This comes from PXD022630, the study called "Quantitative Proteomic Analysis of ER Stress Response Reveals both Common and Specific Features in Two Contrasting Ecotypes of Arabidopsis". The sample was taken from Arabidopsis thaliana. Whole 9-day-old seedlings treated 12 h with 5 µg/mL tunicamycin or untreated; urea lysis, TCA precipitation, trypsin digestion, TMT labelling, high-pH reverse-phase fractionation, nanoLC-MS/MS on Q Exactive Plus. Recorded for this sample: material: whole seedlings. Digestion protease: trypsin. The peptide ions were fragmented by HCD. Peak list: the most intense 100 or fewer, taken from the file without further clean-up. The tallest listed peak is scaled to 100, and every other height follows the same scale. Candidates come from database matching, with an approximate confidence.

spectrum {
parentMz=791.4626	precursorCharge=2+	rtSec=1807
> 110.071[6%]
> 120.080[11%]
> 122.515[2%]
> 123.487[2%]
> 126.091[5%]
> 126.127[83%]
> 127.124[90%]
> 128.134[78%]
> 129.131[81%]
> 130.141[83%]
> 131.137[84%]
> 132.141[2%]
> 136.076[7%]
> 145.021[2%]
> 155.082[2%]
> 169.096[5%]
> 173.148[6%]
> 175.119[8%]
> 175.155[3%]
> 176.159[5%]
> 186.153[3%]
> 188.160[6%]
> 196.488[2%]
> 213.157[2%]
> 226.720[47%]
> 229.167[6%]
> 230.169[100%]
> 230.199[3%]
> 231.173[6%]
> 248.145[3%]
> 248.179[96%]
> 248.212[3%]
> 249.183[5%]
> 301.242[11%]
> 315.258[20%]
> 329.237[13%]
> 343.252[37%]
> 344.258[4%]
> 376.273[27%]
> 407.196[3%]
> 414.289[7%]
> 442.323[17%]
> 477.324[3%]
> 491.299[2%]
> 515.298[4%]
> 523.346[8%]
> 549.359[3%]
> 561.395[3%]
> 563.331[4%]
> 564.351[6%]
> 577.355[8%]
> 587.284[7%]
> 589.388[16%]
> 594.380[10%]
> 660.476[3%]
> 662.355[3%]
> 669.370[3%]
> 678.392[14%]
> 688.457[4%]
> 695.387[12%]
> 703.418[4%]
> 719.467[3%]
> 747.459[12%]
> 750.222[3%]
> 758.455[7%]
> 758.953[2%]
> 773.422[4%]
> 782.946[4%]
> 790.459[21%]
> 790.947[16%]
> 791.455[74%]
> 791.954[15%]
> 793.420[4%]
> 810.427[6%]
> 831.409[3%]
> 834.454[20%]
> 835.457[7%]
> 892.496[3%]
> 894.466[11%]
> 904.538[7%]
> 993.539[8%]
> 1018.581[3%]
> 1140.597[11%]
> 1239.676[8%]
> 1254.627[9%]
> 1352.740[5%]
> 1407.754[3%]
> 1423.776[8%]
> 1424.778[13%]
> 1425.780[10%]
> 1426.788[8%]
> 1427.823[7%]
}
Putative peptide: [TMT6plex]-LVFVTN[Deamidated]NSTK[TMT6plex] (prob. 98%)
Monoisotopic mass: 1580.9180 Da | Error: -4.6 ppm | Matched intensity: 65% | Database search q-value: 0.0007 | Precursor neutral mass: 1580.911 Da | Order not fixed by the main ion series: none
Ion assignments:
120.080	F immonium
126.127	reporter
127.124	reporter
128.134	reporter
129.131	reporter
130.141	reporter
131.137	reporter
132.141	reporter isotope
230.169	cleaved tag
231.173	cleaved tag isotope
315.258	a1+
343.252	b1+
344.258	b1+ isotope
376.273	y1+
442.323	b2+
477.324	y2+
561.395	a3+
564.351	y3+
589.388	b3+
678.392	y4+
688.457	b4+
782.946	prec-NH3++
791.455	prec++
791.954	prec++ isotope
793.420	y5+
894.466	y6+
904.538	b6+
993.539	y7+
1018.581	b7+
1140.597	y8+
1239.676	y9+